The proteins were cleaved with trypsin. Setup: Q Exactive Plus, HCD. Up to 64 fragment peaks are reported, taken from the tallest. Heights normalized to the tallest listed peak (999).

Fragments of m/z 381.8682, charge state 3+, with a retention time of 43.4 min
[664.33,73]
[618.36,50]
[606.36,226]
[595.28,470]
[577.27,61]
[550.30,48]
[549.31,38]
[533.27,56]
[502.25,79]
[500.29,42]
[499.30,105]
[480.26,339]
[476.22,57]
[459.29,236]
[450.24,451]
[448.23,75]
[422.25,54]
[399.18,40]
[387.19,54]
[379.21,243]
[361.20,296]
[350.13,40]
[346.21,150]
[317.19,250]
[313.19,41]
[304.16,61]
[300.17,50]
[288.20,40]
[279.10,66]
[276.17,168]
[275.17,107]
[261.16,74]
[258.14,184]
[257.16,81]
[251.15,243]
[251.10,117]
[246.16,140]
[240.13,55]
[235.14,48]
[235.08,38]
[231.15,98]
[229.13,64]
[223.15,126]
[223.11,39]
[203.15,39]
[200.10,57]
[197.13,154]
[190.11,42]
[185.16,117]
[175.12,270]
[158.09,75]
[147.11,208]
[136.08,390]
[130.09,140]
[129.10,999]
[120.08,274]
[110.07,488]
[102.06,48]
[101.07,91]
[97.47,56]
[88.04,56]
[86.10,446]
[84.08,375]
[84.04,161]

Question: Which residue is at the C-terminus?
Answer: R, arginine.

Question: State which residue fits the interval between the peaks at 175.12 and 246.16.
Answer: A residue mass of 71.04, that of alanine (A), matches the observed gap of 71.04.

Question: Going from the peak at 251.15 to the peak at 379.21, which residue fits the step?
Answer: The residue matching the gap of 128.06 is glutamine (Q), residue mass 128.06.

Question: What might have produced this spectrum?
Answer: HLQAVDYAAR
Confidence in the match: firm
Competing matches: n/a

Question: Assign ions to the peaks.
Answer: imm Q-NH3 (84.04), imm L/I (86.10), imm D (88.04), imm Q (101.07), imm H (110.07), imm Y (136.08), y1-NH3 (158.09), y1 (175.12), b3^2+ (190.11), int(QA) (200.10), a2 (223.15), y2-NH3 (229.13), y2 (246.16), int(DY-CO) (251.10), b2 (251.15), int(DY) (279.10), y3-NH3 (300.17), int(LQA) (313.19), y3 (317.19), int(DYA) (350.13), b3-H2O (361.20), b3 (379.21), b4 (450.24), y4 (480.26), b5 (549.31), y5-H2O (577.27), y5 (595.28), b6 (664.33)

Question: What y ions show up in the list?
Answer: y1, y2, y3, y4 and y5.

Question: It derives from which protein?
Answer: Synaptic vesicle glycoprotein 2A (Sv2a, Q9JIS5), residues 474 to 483.

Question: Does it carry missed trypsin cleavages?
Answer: There are none.

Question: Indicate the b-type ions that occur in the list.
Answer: b2, b3, b4, b5 and b6.